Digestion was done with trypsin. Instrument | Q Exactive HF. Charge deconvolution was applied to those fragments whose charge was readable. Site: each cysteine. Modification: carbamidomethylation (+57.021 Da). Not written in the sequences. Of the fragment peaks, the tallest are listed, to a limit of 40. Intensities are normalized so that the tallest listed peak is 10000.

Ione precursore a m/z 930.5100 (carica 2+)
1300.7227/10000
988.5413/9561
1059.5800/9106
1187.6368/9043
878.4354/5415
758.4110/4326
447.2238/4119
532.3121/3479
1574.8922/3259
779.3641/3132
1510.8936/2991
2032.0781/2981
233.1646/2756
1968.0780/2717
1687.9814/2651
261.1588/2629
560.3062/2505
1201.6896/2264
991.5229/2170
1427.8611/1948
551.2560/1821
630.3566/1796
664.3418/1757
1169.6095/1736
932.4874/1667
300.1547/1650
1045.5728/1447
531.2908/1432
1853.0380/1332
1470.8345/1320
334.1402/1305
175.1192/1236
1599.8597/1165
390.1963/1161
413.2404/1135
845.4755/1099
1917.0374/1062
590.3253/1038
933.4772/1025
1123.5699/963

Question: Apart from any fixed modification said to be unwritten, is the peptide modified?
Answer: None to report.

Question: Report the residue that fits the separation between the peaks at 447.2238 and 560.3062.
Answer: A residue mass of 113.0841, that of leucine or isoleucine (L/I), matches the observed gap of 113.0824.

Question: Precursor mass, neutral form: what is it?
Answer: From (m/z − 1.00728) × 2 we get 1859.005 Da.

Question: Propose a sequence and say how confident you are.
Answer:
#1 LFEGILQAGSTIVENLR 0.99

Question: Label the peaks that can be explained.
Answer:
  175.12 y1
  233.16 a2
  261.16 b2
  300.15 int(EGI)
  334.14 int(FEG)
  390.20 b3
  413.24 int(EGIL)
  447.22 b4
  531.29 y4
  532.31 a5
  560.31 b5
  630.36 y5
  988.54 y9
  1059.58 y10
  1187.64 y11
  1300.72 y12
  1470.83 y14
  1599.86 y15

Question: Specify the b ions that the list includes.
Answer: b2, b3, b4 and b5.

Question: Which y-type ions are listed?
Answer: y1, y4, y5, y9, y10, y11, y12, y14 and y15.

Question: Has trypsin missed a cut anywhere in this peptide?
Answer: There are none.